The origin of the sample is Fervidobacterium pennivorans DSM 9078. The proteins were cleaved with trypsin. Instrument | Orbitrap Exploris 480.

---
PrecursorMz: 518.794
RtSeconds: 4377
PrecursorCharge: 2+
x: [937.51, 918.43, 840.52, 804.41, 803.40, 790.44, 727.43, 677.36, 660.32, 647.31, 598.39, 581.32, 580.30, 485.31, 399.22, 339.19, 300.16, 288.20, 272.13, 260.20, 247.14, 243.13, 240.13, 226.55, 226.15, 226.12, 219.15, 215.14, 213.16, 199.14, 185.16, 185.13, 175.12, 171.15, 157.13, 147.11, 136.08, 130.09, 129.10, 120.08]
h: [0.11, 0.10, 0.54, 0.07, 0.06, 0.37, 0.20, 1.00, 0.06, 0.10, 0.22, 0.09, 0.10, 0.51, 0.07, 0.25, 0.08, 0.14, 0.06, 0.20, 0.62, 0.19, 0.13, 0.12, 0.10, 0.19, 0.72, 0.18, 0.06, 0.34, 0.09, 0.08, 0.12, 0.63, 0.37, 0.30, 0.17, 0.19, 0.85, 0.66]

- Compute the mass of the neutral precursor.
  A neutral mass of 1035.573 Da follows from (m/z − 1.00728) × 2.

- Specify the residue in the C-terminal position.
  Residue: arginine (R).

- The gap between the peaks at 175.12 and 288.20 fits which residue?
  The spacing comes out at 113.08. That corresponds to leucine or isoleucine (L/I), residue mass 113.08.

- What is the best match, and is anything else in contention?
  VFLPYELR
How sure: 99%

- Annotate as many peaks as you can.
  imm. F: 120.08
imm. Y: 136.08
y1: 175.12
internal EL-CO: 215.14
a2: 219.15
internal EL: 243.13
b2: 247.14
y2: 288.20
y5 2+: 339.19
y5: 677.36
y6: 790.44
y7: 937.51

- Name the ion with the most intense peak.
  The ion y5 accounts for m/z 677.36: the last 5 residues (PYELR), charge 1+.

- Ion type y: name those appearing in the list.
  y1, y2, y5, y6 and y7.